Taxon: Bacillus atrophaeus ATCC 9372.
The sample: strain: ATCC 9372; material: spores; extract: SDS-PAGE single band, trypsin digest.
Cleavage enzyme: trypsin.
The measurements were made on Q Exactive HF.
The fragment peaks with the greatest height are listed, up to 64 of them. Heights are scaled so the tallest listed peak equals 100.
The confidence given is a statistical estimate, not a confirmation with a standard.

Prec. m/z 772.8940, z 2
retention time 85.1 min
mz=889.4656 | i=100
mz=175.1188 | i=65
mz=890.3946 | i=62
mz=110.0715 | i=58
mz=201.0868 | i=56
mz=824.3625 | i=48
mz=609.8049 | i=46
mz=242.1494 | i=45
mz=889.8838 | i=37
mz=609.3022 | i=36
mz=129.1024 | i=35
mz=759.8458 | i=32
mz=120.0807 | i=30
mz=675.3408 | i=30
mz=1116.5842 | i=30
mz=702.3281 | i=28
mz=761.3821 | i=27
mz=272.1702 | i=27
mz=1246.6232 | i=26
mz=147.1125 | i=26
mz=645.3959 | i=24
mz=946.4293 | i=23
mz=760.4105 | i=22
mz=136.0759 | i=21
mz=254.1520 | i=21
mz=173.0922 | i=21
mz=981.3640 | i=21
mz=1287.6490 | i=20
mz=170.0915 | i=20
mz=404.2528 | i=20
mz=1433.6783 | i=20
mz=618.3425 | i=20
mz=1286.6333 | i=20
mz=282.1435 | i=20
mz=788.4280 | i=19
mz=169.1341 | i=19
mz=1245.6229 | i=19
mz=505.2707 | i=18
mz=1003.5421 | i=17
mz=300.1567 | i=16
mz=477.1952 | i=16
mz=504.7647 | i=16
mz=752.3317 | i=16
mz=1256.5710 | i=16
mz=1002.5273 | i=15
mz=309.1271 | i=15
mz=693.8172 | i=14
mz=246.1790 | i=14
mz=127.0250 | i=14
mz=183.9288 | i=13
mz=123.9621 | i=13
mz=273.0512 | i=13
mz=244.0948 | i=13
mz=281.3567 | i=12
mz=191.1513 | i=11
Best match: EAVENIEDLQSAVK (99%)
Mods: none; Theoretical neutral mass: 1543.7730 Da; Mass error: +0.3 ppm; Matched intensity: 30%; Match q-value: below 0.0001; Protein match: Spore coat protein (Outermost layer) (BATR1942_03515, A0ABN3Z7Z8); Observed mass: 1543.773 Da; Order not fixed by the main ion series: E1-A2, L9-Q10, S11-A12
Peak labels:
mz=889.4656 | i=100 | ion=y8
mz=175.1188 | i=65 | ion=none
mz=890.3946 | i=62 | ion=none
mz=110.0715 | i=58 | ion=none
mz=201.0868 | i=56 | ion=b2
mz=824.3625 | i=48 | ion=none
mz=609.8049 | i=46 | ion=none
mz=242.1494 | i=45 | ion=none
mz=889.8838 | i=37 | ion=none
mz=609.3022 | i=36 | ion=none
mz=129.1024 | i=35 | ion=y1-H2O
mz=759.8458 | i=32 | ion=none
mz=120.0807 | i=30 | ion=none
mz=675.3408 | i=30 | ion=none
mz=1116.5842 | i=30 | ion=y10
mz=702.3281 | i=28 | ion=none
mz=761.3821 | i=27 | ion=none
mz=272.1702 | i=27 | ion=none
mz=1246.6232 | i=26 | ion=y11 isotope
mz=147.1125 | i=26 | ion=y1
mz=645.3959 | i=24 | ion=y6
mz=946.4293 | i=23 | ion=none
mz=760.4105 | i=22 | ion=y7
mz=136.0759 | i=21 | ion=none
mz=254.1520 | i=21 | ion=none
mz=173.0922 | i=21 | ion=a2
mz=981.3640 | i=21 | ion=none
mz=1287.6490 | i=20 | ion=none
mz=170.0915 | i=20 | ion=none
mz=404.2528 | i=20 | ion=y4
mz=1433.6783 | i=20 | ion=none
mz=618.3425 | i=20 | ion=none
mz=1286.6333 | i=20 | ion=none
mz=282.1435 | i=20 | ion=b3-H2O
mz=788.4280 | i=19 | ion=none
mz=169.1341 | i=19 | ion=none
mz=1245.6229 | i=19 | ion=y11
mz=505.2707 | i=18 | ion=none
mz=1003.5421 | i=17 | ion=none
mz=300.1567 | i=16 | ion=b3
mz=477.1952 | i=16 | ion=none
mz=504.7647 | i=16 | ion=none
mz=752.3317 | i=16 | ion=none
mz=1256.5710 | i=16 | ion=none
mz=1002.5273 | i=15 | ion=y9
mz=309.1271 | i=15 | ion=none
mz=693.8172 | i=14 | ion=none
mz=246.1790 | i=14 | ion=y2
mz=127.0250 | i=14 | ion=none
mz=183.9288 | i=13 | ion=none
mz=123.9621 | i=13 | ion=none
mz=273.0512 | i=13 | ion=none
mz=244.0948 | i=13 | ion=none
mz=281.3567 | i=12 | ion=none
mz=191.1513 | i=11 | ion=none